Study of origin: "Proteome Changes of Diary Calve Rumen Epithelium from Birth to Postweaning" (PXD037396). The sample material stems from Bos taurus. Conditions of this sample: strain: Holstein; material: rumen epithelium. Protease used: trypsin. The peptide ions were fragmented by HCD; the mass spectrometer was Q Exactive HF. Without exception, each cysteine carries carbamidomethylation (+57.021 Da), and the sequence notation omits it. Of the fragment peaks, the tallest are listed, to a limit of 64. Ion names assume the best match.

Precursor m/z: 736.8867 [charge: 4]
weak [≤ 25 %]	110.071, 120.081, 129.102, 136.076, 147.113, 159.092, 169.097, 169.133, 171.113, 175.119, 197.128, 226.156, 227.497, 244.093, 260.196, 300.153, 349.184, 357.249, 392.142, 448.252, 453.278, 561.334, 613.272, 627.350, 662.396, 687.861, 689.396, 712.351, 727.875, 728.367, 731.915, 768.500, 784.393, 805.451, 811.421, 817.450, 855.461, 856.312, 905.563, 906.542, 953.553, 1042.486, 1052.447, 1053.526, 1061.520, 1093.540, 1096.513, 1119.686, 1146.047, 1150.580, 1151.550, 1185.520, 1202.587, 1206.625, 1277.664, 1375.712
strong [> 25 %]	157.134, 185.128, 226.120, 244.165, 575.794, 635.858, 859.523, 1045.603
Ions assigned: 147.113 (y1), 244.165 (y2), 357.249 (y3), 768.500 (y7), 905.563 (y8), 453.278 (y8++), 1119.686 (y10), 731.915 (y13++), 805.451 (y14++), 185.128 (b2), 300.153 (b3), 129.102 (y1-H2O), 226.156 (y2-H2O), 157.134 (a2), 392.142 (int FED), 110.071 (immonium H), 120.081 (immonium F)
Sequence: ALDQNMEHTPVVFEDVTLHQAVILPK (highly likely)
PTMs: none; Calculated mass: 2943.5164 Da; Share of listed intensity explained: 40%; Backbone bonds with an ion: 10 of 25; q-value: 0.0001; Source protein: Fatty acid synthase (FASN, Q71SP7); Protein positions: 902-927; Species: Bos taurus; Measured neutral mass: 2943.518 Da; Residues whose order the peaks leave open: A1-L2, Q4-V12, E14-V16, T17-L18, Q20-I23